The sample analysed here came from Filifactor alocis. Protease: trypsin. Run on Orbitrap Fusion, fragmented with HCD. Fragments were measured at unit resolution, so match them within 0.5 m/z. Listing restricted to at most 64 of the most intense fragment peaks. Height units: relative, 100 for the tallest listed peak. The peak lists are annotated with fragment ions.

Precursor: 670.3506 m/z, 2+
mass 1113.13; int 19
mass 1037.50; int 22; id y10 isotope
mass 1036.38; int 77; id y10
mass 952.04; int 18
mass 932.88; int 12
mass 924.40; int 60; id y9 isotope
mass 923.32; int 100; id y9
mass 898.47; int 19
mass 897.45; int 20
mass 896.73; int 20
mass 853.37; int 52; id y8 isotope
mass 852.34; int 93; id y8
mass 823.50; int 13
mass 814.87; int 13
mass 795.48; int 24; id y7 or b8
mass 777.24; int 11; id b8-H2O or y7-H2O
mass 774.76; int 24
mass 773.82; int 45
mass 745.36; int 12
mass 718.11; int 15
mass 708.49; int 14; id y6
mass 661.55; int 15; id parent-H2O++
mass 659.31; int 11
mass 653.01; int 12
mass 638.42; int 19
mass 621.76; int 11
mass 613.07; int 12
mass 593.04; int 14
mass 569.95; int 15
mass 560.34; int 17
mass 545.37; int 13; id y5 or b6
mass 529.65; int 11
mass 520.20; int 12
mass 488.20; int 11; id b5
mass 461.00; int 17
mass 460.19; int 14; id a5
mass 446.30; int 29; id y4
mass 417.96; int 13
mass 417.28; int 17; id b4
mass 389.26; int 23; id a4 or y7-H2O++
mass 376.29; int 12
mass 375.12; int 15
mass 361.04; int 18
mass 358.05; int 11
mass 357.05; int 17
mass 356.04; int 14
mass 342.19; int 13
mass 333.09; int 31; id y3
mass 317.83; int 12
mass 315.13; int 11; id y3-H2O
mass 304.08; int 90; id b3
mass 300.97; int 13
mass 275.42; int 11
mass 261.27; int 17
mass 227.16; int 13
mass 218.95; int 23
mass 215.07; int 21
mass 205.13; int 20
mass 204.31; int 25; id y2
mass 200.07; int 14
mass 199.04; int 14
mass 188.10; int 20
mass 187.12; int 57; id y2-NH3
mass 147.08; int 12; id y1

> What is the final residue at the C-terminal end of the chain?
The residue is lysine (K).

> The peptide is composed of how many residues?
Residues: 13.

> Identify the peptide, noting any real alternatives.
{"VGM[Oxidation]IAGSYVLEGK": 0.99}

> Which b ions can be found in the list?
b3, b4 and b5.

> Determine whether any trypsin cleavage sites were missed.
No missed cleavages.